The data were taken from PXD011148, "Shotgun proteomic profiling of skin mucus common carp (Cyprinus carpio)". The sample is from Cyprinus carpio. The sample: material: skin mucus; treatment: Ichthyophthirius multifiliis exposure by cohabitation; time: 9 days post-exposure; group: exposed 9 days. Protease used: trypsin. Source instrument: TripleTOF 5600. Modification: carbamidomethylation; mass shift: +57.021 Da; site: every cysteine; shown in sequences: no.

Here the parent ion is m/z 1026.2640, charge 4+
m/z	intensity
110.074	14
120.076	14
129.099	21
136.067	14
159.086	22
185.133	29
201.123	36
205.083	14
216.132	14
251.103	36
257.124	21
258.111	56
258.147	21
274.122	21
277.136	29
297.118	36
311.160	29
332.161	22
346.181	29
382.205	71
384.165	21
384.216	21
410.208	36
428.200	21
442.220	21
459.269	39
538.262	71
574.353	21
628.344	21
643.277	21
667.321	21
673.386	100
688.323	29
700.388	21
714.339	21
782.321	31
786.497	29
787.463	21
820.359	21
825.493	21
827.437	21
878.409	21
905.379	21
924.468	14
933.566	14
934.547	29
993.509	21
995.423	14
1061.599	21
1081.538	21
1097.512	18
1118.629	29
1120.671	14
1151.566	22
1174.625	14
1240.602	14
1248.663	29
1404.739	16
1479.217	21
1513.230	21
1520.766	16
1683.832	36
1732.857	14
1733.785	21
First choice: [Gln->pyro-Glu]-QQGIQEDLIQSDAQALLAAGEQKYGTDEGQFITILGNR
Estimated confidence: strong, 90%
Mods: cyclisation to pyroglutamate on the N-terminus
Formula: C177H281N49O63
Bond coverage: 13 of 37
Order not fixed by the main ion series: Q1-G3, E6-D7, L8-K23, G25-E28, T33-I34, G36-R38
Peak identities:
| m/z | ion |
|---|---|
| 297.118 | b3 |
| 346.181 | y3 |
| 382.205 | a4 |
| 410.208 | b4 |
| 459.269 | y4 |
| 538.262 | b5 |
| 673.386 | y6 |
| 782.321 | b7 |
| 786.497 | y7 |
| 933.566 | y8 |
| 1061.599 | y9 |
| 1118.629 | y10 |
| 1520.766 | y14 |
| 1683.832 | y15 |